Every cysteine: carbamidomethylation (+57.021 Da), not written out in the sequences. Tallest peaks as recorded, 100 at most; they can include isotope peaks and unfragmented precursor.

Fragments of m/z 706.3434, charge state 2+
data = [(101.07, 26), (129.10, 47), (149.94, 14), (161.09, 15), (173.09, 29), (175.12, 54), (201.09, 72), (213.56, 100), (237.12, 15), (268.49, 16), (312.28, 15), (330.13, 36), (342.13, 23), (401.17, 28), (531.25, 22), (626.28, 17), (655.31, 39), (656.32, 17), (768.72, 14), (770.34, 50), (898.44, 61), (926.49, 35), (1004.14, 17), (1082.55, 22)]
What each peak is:
m/z 201.09: b2
m/z 898.44: y7
m/z 175.12: y1
m/z 770.34: y6
m/z 655.31: y5
m/z 330.13: b3
m/z 173.09: a2
m/z 401.17: b4
m/z 1082.55: y9
First choice: AEEAIKN(deam)GFFER (confidence 0.99)
Elemental formula: C63H94N16O21; Theoretical neutral mass: 1410.6779 Da; Precursor error: -4.0 ppm; Share of listed intensity explained: 50%; Backbone bonds with an ion: 7 of 11; Precursor neutral mass: 1410.672 Da; Order taken from the database: A1-E2, G8-E11

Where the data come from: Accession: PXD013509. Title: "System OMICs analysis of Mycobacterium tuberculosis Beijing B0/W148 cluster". Sample: Mycobacterium tuberculosis. Sample details: material: cells; medium: Middlebrook 7H9 with OADC; extract: whole-cell lysate, in-gel trypsin digest. Enzyme used for proteolysis: trypsin. Which instrument? Q Exactive.